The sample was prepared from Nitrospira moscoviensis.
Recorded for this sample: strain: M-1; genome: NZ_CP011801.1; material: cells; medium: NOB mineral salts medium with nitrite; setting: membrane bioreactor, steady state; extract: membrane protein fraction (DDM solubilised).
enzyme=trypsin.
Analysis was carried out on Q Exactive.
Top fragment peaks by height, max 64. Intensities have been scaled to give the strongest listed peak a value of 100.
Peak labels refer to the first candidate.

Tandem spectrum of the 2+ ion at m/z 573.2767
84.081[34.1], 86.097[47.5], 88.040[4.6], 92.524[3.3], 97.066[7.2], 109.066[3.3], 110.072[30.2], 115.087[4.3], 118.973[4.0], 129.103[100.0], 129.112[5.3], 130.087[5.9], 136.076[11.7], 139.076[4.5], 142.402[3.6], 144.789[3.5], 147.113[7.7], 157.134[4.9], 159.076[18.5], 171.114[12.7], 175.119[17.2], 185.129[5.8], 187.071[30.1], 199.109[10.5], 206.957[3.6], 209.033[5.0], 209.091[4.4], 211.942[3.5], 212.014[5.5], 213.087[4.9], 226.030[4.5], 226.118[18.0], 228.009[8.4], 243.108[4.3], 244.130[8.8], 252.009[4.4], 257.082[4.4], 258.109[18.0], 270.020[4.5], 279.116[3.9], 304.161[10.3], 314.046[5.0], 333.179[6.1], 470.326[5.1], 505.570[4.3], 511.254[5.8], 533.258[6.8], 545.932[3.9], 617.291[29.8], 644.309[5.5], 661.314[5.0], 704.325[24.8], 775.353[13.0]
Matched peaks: 129.103 -> y1-H2O, 86.097 -> Imm-L/I, 84.081 -> Imm-K-NH3, 187.071 -> b2, 159.076 -> a2, 258.109 -> b3, 775.353 -> y7, 147.113 -> y1, 533.258 -> y5, 333.179 -> y3, 130.087 -> y1-NH3, 661.314 -> y6, 88.040 -> a1
Best match: DAAINQAEGEK - near certain, 99%
PTMs: none
Calculated monoisotopic mass: 1144.5360 Da
Matched intensity: 49%
Cleavages seen: 7 of 10
Protein's organism: Nitrospira moscoviensis
Residues the ladder does not order: D1-A2, A7-E8, G9-E10